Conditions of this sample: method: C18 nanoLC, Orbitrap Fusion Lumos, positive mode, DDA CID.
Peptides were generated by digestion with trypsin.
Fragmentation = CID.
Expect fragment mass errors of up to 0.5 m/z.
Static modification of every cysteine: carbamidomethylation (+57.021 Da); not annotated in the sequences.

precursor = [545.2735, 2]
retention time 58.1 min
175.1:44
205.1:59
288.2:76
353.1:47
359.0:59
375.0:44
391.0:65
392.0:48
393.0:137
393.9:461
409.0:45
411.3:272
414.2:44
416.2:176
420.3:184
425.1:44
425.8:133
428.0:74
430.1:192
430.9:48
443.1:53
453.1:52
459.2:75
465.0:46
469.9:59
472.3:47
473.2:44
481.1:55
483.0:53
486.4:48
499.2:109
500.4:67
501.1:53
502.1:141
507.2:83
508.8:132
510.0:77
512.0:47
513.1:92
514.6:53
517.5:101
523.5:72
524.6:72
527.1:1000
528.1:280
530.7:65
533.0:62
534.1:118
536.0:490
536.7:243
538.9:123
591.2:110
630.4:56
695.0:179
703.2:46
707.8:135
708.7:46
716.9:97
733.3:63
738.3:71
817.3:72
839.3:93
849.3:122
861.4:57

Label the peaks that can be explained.
175.1,y1 +R
534.1,y4 +FLV
591.2,y5 +G
738.3,y6 +M[Oxidation]
839.3,y7 +T
420.3,y7²⁺
499.2,b4
703.2,b6 +GF
411.3,y7-H2O²⁺
481.1,b4-H2O
536.0,parent-H2O²⁺

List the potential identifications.
YSTM[Oxidation]GFLVR [99%]

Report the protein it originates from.
Thiosulfate-binding protein (cysP, P16700), residues 119 to 127.

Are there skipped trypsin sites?
No missed sites.